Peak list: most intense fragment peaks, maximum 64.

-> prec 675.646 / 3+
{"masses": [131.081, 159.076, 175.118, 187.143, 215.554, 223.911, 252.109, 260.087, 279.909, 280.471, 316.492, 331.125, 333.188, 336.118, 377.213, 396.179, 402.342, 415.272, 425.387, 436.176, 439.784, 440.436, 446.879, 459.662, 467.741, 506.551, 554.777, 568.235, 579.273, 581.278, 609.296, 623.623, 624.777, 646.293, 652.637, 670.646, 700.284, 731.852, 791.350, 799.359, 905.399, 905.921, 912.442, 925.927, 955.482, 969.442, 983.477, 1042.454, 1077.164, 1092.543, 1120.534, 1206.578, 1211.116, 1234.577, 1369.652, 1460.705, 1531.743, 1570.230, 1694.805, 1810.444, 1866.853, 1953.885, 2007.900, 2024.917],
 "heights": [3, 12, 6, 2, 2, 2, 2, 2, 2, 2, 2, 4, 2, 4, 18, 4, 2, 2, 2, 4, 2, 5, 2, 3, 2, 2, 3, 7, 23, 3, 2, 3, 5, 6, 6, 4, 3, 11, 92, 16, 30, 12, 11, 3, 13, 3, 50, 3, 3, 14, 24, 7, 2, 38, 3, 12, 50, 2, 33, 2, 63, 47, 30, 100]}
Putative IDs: no peptide assigned

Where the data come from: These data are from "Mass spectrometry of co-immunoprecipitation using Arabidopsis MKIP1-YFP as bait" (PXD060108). Material from Arabidopsis thaliana was analysed. Co-immunoprecipitation with anti-YFP beads coupled to shotgun proteomics was used to identify proteins bound to the plastid protein MKIP1 in Arabidopsis lines expressing MKIP1-YFP, with untransformed wild-type (Col-0) plants as controls. Three independent experiments with multiple replicate plants were analysed separately. The sample: strain: Col-0; extract: anti-YFP co-immunoprecipitate. The sample was digested using trypsin. Measured on Q Exactive. Charge deconvolution was applied to those fragments whose charge was readable.